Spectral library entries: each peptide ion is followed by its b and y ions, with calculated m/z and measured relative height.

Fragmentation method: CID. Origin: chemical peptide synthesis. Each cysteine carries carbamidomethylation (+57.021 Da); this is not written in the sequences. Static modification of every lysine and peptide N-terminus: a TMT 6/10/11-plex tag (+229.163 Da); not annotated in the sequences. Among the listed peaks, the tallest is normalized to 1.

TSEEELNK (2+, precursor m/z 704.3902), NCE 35
331.218		0.310 = b1
376.276		0.640 = y1
418.250		0.180 = b2
431.248		0.030 = y5^2
490.319		0.670 = y2
539.285		0.010 = y7^2
547.292		0.870 = b3
603.403		0.960 = y3
676.335		0.870 = b4
732.445		0.710 = y4
805.378		1.000 = b5
861.488		0.880 = y5
918.462		0.650 = b6
990.531		0.330 = y6
1032.505		0.580 = b7
1077.562		0.810 = y7

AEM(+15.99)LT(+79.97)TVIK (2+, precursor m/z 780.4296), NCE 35
301.207		0.070 = b1
376.276		0.490 = y1
430.250		0.200 = b2
489.360		0.440 = y2
577.285		0.080 = b3
588.428		0.220 = y3
689.476		1.000 = y4
690.369		0.750 = b4
870.490		0.030 = y5
871.383		0.020 = b5
972.431		0.020 = b6
983.574		0.030 = y6
1071.500		0.130 = b7
1130.609		0.090 = y7
1184.583		0.250 = b8
1259.652		0.020 = y8

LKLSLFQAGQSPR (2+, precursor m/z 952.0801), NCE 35
272.172		0.043 = y2
343.254		0.202 = b1
359.204		0.074 = y3
372.193		0.011 = y7^2
487.262		0.043 = y4
544.284		0.298 = y5
545.786		0.043 = y10^2
580.894		0.074 = b6^2
615.321		0.266 = y6
644.923		0.436 = b7^2
680.442		0.309 = b8^2
700.512		1.000 = b2
708.953		0.266 = b9^2
743.379		0.319 = y7
772.982		0.691 = b10^2
780.957		0.436 = y12^2
813.596		0.511 = b3
816.498		0.617 = b11^2
865.024		0.372 = b12^2
890.448		0.500 = y8
900.628		0.277 = b4
1003.532		0.340 = y9
1013.712		0.362 = b5
1090.564		0.979 = y10
1160.781		0.330 = b6
1203.648		0.862 = y11
1288.839		0.617 = b7
1359.876		0.383 = b8
1416.898		0.202 = b9
1544.956		0.447 = b10
1560.906		0.436 = y12
1631.989		0.319 = b11
1729.041		0.202 = b12

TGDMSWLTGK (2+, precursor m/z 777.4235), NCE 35
331.218		0.060 = b1
376.276		0.070 = y1
388.239		0.030 = b2
433.297		0.210 = y2
503.266		1.000 = b3
534.345		0.340 = y3
634.307		0.110 = b4
647.429		0.280 = y4
721.339		0.180 = b5
833.508		0.180 = y5
907.418		0.210 = b6
920.540		0.200 = y6
1020.502		0.260 = b7
1051.581		0.930 = y7
1121.550		0.110 = b8
1166.608		0.040 = y8
1178.571		0.050 = b9
1223.629		0.120 = y9

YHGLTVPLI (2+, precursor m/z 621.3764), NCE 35
245.186		0.030 = y2
342.239		0.560 = y3
401.226		0.030 = b5^2
441.307		0.130 = y4
450.761		0.070 = b6^2
499.287		0.070 = b7^2
530.292		0.020 = b2
542.355		0.040 = y5
555.829		0.190 = b8^2
587.314		0.010 = b3
700.398		0.040 = b4
801.446		0.060 = b5
900.514		1.000 = b6

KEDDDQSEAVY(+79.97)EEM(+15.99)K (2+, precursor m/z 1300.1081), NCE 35
376.276		0.030 = y1
523.311		0.050 = y2
587.428		0.100 = b1
652.354		0.070 = y3
716.471		0.120 = b2
769.836		0.020 = y10^2
781.396		0.050 = y4
788.399		0.010 = b10^2
831.498		0.670 = b3
942.376		0.070 = y13^2
946.525		0.890 = b4
1006.898		0.030 = y14^2
1024.426		0.110 = y5
1061.552		1.000 = b5
1112.474		0.020 = b14^2
1123.494		0.050 = y6
1189.610		0.160 = b6
1194.531		0.170 = y7
1276.642		0.060 = b7
1323.574		0.010 = y8
1405.685		0.200 = b8
1410.606		0.070 = y9
1476.722		0.070 = b9
1538.665		0.050 = y10
1575.790		0.180 = b10
1653.692		0.420 = y11
1768.719		0.250 = y12
1818.820		0.030 = b11
1883.745		0.050 = y13
1947.863		0.060 = b12

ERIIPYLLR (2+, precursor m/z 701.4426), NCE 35
288.203		0.036 = y2
331.205		0.107 = y5^2
359.213		0.286 = b1
371.245		0.071 = b4^2
401.287		0.179 = y3
501.303		0.214 = b6^2
515.314		0.286 = b2
522.340		0.857 = y8^2
557.845		0.679 = b7^2
614.387		0.500 = b8^2
628.398		0.143 = b3
661.403		0.464 = y5
741.482		0.214 = b4
774.487		0.214 = y6
887.571		0.536 = y7
1001.598		0.214 = b6
1043.672		0.107 = y8
1114.682		0.357 = b7
1227.766		1.000 = b8

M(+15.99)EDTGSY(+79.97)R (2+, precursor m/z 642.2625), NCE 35
377.206		0.030 = b1
418.149		0.020 = y2
505.181		0.020 = y3
506.248		0.060 = b2
621.275		0.570 = b3
663.250		1.000 = y5
722.323		0.040 = b4
778.277		0.100 = y6
779.344		0.060 = b5
866.376		0.030 = b6
907.319		0.030 = y7
1109.406		0.030 = b7

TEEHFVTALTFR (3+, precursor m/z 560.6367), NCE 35
322.187		0.020 = y2
354.706		0.030 = y6^2
363.685		0.810 = b4^2
423.235		0.150 = y3
437.219		1.000 = b5^2
460.260		0.160 = b2
486.753		0.440 = b6^2
536.319		0.150 = y4
537.277		0.140 = b7^2
546.303		0.070 = y9^2
572.795		0.070 = b8^2
589.303		0.190 = b3
607.356		0.190 = y5
610.825		0.120 = y10^2
629.337		0.030 = b9^2
679.861		0.020 = b10^2
708.404		0.700 = y6
726.362		0.290 = b4
807.472		0.400 = y7
873.430		0.010 = b5
954.541		0.140 = y8

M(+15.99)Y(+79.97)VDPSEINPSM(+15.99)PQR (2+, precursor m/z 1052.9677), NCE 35
377.206		0.030 = b1
400.230		0.060 = y3
547.266		0.010 = y4
587.780		0.010 = y10^2
620.235		0.020 = b2
693.820		0.020 = y12^2
719.304		0.030 = b3
731.350		0.160 = y6
743.354		0.010 = y13^2
834.331		0.900 = b4
845.393		0.100 = y7
931.383		0.010 = b5
958.477		0.080 = y8
1018.415		0.030 = b6
1087.520		0.020 = y9
1147.458		0.030 = b7
1260.542		0.090 = b8
1271.605		1.000 = y11
1374.585		0.150 = b9
1386.632		0.040 = y12
1485.700		0.010 = y13
1705.705		0.020 = b12
1728.730		0.020 = y14
1930.817		0.010 = b14